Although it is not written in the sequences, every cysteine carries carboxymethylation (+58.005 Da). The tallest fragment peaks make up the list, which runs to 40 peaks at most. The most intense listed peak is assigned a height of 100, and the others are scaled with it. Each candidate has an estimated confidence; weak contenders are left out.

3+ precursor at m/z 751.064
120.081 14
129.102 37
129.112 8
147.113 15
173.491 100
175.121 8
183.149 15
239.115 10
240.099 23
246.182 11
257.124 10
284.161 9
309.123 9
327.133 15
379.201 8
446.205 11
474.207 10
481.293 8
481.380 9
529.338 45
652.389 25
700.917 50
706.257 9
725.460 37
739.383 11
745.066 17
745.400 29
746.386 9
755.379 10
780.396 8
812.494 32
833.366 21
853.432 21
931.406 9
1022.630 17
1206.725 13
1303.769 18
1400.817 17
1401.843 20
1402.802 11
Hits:
1) QQSFCAKPPPSPLSPVPSVVK: secure
PTMs: only the fixed ones
Formula: C102H163N25O30S
Intensity explained: 69%
Protein match: Ras-associated and pleckstrin homology domains-containing protein 1 (RAPH1, Q70E73)
Residues whose order the peaks leave open: S3-K7, P10-S11, P12-L13, P15-V16, P17-V19
Assigned peaks:
- y1, 147.113
- y2, 246.182
- y5, 529.338
- y7, 725.460
- y8, 812.494
- y10, 1022.630
- y12, 1206.725
- y13, 1303.769
- y13++, 652.389
- y14, 1400.817
- y14++, 700.917
- b2, 257.124
- y1-H2O, 129.102
- b2-H2O, 239.115
- b2-NH3, 240.099
- b3-NH3, 327.133
- b4-NH3, 474.207
- b6-NH3, 706.257
- b7-H2O, 833.366
- b8-NH3, 931.406
- b16-NH3++, 853.432
- p-H2O+++, 745.066
- p-NH3+++, 745.400
- int SPV, 284.161
- int PPPS, 379.201
- imm(F), 120.081

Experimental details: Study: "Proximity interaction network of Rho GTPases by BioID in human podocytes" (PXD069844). Organism: Homo sapiens. Recorded for this sample: material: immortalized podocytes, streptavidin pulldown; treatment: BioID bait Cdc42; genotype: wild type. Protease used: trypsin. Instrument of acquisition: Orbitrap Fusion.